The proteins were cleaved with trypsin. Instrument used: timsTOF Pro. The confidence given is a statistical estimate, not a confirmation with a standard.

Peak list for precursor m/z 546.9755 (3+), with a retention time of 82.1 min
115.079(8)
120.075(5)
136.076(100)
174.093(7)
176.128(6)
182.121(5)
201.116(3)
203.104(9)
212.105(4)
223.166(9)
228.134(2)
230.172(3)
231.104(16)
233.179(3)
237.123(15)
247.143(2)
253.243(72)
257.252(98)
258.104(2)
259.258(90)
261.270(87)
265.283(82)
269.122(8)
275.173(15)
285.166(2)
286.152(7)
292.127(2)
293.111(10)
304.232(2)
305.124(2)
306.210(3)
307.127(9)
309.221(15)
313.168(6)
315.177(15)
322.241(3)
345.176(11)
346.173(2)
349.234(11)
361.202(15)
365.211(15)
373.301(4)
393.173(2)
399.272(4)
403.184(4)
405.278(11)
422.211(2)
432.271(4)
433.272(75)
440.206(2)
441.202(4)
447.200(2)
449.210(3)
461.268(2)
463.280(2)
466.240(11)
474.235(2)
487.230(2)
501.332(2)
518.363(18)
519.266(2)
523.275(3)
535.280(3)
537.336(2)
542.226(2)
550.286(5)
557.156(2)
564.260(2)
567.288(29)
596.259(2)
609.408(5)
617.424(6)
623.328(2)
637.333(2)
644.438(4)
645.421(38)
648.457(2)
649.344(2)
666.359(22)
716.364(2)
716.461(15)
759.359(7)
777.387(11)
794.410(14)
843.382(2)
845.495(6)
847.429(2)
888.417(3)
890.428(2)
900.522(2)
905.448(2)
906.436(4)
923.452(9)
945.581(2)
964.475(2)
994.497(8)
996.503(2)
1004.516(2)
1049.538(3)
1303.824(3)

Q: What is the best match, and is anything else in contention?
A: [+304.2071]-QLVAEQVTYQR
Confidence: near certain

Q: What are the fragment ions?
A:
* 466.24 = y(3)
* 567.29 = y(4)
* 666.36 = y(5)
* 794.41 = y(6)
* 923.45 = y(7)
* 994.50 = y(8)
* 433.27 = b(1)
* 645.42 = b(3)
* 716.46 = b(4)
* 845.50 = b(5)
* 285.17 = y(2)-H2O
* 286.15 = y(2)-NH3
* 449.21 = y(3)-NH3
* 777.39 = y(6)-NH3
* 905.45 = y(7)-H2O
* 906.44 = y(7)-NH3
* 405.28 = a(1)
* 518.36 = a(2)
* 617.42 = a(3)
* 393.17 = TYQ internal
* 136.08 = Y immonium

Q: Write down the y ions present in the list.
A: y3, y4, y5, y6, y7 and y8.

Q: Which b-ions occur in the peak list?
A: b1, b3, b4 and b5.

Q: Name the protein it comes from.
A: DNA replication licensing factor MCM2 (Mcm2, G3H7V9), residues 839 to 849.